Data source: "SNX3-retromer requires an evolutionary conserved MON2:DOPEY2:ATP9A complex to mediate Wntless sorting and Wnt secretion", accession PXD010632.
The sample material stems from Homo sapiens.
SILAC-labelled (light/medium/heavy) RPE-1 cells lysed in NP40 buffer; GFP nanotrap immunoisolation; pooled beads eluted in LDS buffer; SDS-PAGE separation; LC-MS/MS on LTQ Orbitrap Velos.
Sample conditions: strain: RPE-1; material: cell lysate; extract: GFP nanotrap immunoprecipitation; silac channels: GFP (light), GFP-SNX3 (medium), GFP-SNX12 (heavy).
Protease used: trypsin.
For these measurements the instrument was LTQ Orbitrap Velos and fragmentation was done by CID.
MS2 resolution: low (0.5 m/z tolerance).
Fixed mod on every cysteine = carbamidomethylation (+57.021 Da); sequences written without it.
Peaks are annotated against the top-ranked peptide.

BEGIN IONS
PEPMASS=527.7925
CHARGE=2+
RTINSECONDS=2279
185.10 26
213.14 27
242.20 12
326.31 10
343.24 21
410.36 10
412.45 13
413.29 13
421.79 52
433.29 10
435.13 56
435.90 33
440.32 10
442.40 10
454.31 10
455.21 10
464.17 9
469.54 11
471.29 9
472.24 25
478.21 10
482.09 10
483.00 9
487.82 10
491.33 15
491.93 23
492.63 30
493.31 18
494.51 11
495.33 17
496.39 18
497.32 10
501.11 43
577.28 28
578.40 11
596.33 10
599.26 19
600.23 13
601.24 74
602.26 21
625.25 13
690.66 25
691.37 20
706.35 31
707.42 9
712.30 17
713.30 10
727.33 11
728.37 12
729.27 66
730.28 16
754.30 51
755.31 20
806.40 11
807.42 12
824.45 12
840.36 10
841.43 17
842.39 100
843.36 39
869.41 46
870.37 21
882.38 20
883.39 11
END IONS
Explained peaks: 185.10 (y1 or a2), 213.14 (b2), 326.31 (b3), 343.24 (y3), 421.79 (y7^2+), 454.31 (b4), 455.21 (y4-17), 472.24 (y4), 478.21 (y8^2+), 601.24 (y5), 602.26 (y5 M+1), 712.30 (b6 or y6-17), 729.27 (y6), 730.28 (y6 M+1), 842.39 (y7), 843.36 (y7 M+1)
Interpretation: VLLQEEGTR(+10)
Reliability: 99%
Molecular formula: C38[13C]6H77N9[15N]4O16
Calculated monoisotopic mass: 1053.5694 Da
Cleavages seen: 6 of 8
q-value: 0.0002
Source protein: Desmoplakin (DSP, P15924)
Location: 1176-1184
Precursor neutral mass: 1053.570 Da
Order taken from the database: G7-R9